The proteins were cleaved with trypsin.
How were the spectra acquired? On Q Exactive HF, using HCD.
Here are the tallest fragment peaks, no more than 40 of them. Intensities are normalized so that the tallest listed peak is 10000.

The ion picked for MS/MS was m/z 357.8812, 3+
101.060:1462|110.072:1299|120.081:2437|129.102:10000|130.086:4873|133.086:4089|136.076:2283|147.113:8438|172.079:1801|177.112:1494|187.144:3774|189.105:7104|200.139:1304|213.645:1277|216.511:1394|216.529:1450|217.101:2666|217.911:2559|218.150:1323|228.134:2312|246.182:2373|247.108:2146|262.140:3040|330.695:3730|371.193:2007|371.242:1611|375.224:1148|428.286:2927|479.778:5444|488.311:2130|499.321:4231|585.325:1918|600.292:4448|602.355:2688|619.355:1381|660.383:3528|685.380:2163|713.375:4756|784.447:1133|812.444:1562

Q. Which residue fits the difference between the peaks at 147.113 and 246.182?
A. The distance between the peaks is 99.069, which fits the residue mass of valine (V), 99.068.

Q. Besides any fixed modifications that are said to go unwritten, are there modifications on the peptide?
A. None.

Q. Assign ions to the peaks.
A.
147.113,y_1
246.182,y_2
479.778,y_8²⁺
371.242,b_3
713.375,b_6
129.102,y_1-H2O
130.086,y_1-NH3
187.144,a_2
685.380,a_6

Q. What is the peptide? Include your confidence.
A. LTRMPNIVK (prob. 0.99)

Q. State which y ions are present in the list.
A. y1, y2 and y8.